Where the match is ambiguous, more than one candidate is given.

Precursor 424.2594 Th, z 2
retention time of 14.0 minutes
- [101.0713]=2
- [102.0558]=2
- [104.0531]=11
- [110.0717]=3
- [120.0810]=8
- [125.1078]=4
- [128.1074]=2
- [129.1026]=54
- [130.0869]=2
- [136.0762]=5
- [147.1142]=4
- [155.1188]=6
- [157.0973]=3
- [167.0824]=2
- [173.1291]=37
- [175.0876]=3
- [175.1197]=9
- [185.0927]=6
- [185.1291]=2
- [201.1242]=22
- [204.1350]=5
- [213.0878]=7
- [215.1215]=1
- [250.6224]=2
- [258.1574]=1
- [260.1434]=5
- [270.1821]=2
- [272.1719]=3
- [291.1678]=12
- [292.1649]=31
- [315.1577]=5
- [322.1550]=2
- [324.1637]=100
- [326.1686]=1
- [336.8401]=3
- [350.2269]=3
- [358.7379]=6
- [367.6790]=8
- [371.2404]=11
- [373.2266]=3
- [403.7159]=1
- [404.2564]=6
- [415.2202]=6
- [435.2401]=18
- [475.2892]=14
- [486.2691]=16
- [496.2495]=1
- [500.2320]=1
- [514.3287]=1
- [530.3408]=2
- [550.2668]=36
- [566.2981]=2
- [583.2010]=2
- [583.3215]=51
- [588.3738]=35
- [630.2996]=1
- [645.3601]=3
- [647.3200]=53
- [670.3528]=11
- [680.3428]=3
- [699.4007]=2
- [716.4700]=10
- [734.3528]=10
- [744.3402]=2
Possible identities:
  MKLAISGK [high, 99%]
PTMs: none
Elemental formula: C37H70N10O10S
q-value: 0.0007
Order not fixed by the main ion series: none
Peak annotations:
- [101.0713]=2 none
- [102.0558]=2 none
- [104.0531]=11 M immonium
- [110.0717]=3 none
- [120.0810]=8 none
- [125.1078]=4 none
- [128.1074]=2 none
- [129.1026]=54 y1-H2O
- [130.0869]=2 y1-NH3
- [136.0762]=5 none
- [147.1142]=4 y1
- [155.1188]=6 none
- [157.0973]=3 none
- [167.0824]=2 none
- [173.1291]=37 none
- [175.0876]=3 none
- [175.1197]=9 none
- [185.0927]=6 none
- [185.1291]=2 none
- [201.1242]=22 none
- [204.1350]=5 y2
- [213.0878]=7 none
- [215.1215]=1 none
- [250.6224]=2 none
- [258.1574]=1 none
- [260.1434]=5 b2
- [270.1821]=2 none
- [272.1719]=3 none
- [291.1678]=12 y3
- [292.1649]=31 none
- [315.1577]=5 none
- [322.1550]=2 none
- [324.1637]=100 none
- [326.1686]=1 none
- [336.8401]=3 none
- [350.2269]=3 y7-NH3 2+
- [358.7379]=6 y7 2+
- [367.6790]=8 none
- [371.2404]=11 none
- [373.2266]=3 b3
- [403.7159]=1 none
- [404.2564]=6 y4
- [415.2202]=6 none
- [435.2401]=18 none
- [475.2892]=14 y5
- [486.2691]=16 none
- [496.2495]=1 none
- [500.2320]=1 none
- [514.3287]=1 none
- [530.3408]=2 none
- [550.2668]=36 none
- [566.2981]=2 none
- [583.2010]=2 none
- [583.3215]=51 none
- [588.3738]=35 y6
- [630.2996]=1 none
- [645.3601]=3 none
- [647.3200]=53 none
- [670.3528]=11 none
- [680.3428]=3 none
- [699.4007]=2 none
- [716.4700]=10 y7
- [734.3528]=10 none
- [744.3402]=2 none

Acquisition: The specimen is from Desulfofundulus sp. TPOSR. Sample details: strain: TPOSR (DSM 110707); genome: GCF_011393055.1; material: cells; treatment: lactate (20 mM) as electron donor; time: mid-exponential phase. The proteins had been digested by trypsin. Fragmentation: HCD; instrument: Orbitrap Exploris 480.